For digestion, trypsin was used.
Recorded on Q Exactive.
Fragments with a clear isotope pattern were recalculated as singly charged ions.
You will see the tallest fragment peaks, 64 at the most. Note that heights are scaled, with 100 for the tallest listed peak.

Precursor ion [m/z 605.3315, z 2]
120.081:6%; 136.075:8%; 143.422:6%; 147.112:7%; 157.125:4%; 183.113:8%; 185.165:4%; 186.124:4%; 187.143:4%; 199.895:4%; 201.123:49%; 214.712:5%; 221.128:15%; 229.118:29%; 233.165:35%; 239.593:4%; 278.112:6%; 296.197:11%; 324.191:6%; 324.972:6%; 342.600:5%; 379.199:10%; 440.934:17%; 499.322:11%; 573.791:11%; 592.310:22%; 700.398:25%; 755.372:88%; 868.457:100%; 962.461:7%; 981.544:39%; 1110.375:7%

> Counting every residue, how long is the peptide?
Residue count: 10.

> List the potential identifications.
EVILYNVTMK
P(correct): 0.99

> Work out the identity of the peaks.
136.075 is Y immonium; 147.112 is y1; 201.123 is a2; 229.118 is b2; 278.112 is YN internal; 324.191 is b3-H2O; 379.199 is y3; 592.310 is y5; 755.372 is y6; 868.457 is y7; 981.544 is y8

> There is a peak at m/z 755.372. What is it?
For m/z 755.372, the assignment is y6: the last 6 residues (YNVTMK), charge 1+.